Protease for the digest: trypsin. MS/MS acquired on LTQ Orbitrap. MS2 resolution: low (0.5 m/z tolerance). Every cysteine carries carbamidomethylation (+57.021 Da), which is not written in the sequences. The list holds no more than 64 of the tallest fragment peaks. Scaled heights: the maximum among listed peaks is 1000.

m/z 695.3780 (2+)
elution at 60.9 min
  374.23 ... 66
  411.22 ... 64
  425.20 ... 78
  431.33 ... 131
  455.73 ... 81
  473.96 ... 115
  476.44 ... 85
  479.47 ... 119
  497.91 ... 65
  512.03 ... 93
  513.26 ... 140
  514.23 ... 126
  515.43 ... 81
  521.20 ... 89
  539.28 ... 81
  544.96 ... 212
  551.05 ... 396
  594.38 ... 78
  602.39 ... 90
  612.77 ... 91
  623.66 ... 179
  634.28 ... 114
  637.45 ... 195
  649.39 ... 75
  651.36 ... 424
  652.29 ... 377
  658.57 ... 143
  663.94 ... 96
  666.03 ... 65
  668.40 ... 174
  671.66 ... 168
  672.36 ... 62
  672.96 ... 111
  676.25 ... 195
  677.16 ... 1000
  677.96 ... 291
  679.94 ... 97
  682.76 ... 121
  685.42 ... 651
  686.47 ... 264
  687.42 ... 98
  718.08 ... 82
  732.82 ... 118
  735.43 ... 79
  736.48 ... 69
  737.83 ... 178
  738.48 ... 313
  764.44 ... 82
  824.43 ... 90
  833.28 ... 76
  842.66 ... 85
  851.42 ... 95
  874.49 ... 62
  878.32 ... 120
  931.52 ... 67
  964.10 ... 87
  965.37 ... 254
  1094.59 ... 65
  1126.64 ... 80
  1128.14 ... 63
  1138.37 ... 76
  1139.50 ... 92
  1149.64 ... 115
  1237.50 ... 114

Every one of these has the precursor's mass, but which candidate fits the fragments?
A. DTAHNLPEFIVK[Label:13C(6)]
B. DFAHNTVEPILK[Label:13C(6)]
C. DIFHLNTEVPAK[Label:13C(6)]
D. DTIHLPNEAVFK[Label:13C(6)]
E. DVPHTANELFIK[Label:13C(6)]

Option: A; peptide: DTAHNLPEFIVK[Label:13C(6)]. b and y ions that find a matching peak: 12 for A, 5 for B, 4 for C, 3 for D and 3 for E.

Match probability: 0.99
Ion assignments:
mz,ion
425.20,b4
521.20,b5-H2O
539.28,b5
634.28,b6-H2O
738.48,y6
851.42,y7
878.32,b8
965.37,y8
1138.37,b10
1237.50,b11